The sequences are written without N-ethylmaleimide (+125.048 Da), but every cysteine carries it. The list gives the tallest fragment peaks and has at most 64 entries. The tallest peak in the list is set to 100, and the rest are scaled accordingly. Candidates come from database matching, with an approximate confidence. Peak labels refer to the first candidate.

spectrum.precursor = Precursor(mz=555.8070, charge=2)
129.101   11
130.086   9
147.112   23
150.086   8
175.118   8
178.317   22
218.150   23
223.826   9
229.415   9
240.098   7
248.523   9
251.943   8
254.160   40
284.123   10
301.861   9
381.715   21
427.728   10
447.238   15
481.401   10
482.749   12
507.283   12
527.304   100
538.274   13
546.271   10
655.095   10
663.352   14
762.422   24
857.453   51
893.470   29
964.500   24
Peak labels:
ion	m/z
y1-H2O	129.101
y1-NH3	130.086
y1	147.112
y2	218.150
b2	254.160
b7 2+	381.715
b8 2+	447.238
b9 2+	482.749
y9 2+	507.283
b6	663.352
b7	762.422
y8	857.453
b8	893.470
b9	964.500
Rank 1: PRPPSQVMAK
Estimated confidence: confident, 99%
Bonds covered: 6 of 9
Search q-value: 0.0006
Neutral mass: 1109.599 Da
Specificity: one end was not made by the enzyme
Stretches of unproven order: P3-Q6

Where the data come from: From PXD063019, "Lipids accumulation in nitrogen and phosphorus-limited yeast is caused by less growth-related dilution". Species in the dataset: Yarrowia lipolytica and Rhodotorula toruloides. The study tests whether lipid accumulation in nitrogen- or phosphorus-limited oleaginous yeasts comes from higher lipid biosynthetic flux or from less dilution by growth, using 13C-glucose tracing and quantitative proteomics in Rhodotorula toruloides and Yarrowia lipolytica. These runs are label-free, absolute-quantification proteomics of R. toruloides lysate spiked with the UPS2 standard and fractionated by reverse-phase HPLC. Sample details: strain: IFO0880; material: cells; method: label-free data-dependent acquisition, Orbitrap Fusion Lumos. The proteins were cleaved with trypsin. Fragmentation was done with HCD.